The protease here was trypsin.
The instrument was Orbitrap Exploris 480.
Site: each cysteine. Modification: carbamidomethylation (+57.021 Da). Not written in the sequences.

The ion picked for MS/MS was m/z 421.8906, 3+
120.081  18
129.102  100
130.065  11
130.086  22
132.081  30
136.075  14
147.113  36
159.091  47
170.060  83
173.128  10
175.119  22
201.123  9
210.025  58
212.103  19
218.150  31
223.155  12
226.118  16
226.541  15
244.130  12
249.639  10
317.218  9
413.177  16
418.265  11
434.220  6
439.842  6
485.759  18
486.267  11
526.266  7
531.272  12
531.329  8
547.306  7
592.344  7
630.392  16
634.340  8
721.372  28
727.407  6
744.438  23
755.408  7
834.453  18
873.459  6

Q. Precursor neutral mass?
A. Subtract 1.00728 from the m/z and multiply the result by 3: 1262.650 Da.

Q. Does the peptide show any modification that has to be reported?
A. Negative.

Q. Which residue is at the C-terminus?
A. Lysine (K).

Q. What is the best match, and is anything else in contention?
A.
  WDKISSETVAK (almost certain, 99%)

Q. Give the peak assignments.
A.
147.113  y1
218.150  y2
317.218  y3
418.265  y4
547.306  y5
634.340  y6
721.372  y7
834.453  y8
129.102  y1-H2O
130.086  y1-NH3
201.123  y2-NH3
413.177  b3-NH3
526.266  b4-NH3
159.091  W immonium

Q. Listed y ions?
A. y1, y2, y3, y4, y5, y6, y7 and y8.

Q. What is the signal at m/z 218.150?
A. The peak at m/z 218.150 is the ion y2, which here means the last 2 residues (AK), charge 1+.

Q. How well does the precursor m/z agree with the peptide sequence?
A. The calculated m/z is 421.8908, so the error is -0.6 ppm.